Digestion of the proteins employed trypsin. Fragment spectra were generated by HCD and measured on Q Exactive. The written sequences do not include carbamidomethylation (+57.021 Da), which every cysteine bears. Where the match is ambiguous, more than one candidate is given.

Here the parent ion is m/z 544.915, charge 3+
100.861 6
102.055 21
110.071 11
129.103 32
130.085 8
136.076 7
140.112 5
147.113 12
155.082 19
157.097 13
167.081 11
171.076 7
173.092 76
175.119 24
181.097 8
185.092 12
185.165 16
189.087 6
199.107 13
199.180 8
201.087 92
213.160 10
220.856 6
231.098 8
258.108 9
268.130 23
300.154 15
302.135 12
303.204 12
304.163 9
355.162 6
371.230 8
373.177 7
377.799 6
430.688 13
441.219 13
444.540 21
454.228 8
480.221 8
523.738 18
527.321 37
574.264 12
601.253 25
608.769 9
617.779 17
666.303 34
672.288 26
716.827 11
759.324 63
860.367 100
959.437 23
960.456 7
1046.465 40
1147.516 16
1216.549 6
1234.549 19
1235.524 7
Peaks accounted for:
175.119 y1
304.163 y2
441.219 y3
601.253 y4
672.288 y5
759.324 y6
860.367 y7
430.688 y7++
959.437 y8
480.221 y8++
1046.465 y9
523.738 y9++
1147.516 y10
574.264 y10++
1234.549 y11
617.779 y11++
666.303 y12++
444.540 y12+++
716.827 y13++
201.087 b2
302.135 b3
608.769 y11-H2O++
173.092 a2
157.097 int PS-CO
167.081 int PS-H2O
171.076 int ST-H2O
181.097 int TP-H2O
185.092 int PS
189.087 int ST
199.107 int TP
231.098 int ET
102.055 imm. E
110.071 imm. H
Best match: AETPSTSVTSACHER
Match probability: 99%
Matched intensity: 74%; Measured neutral mass: 1631.723 Da; Order not fixed by the main ion series: A1-E2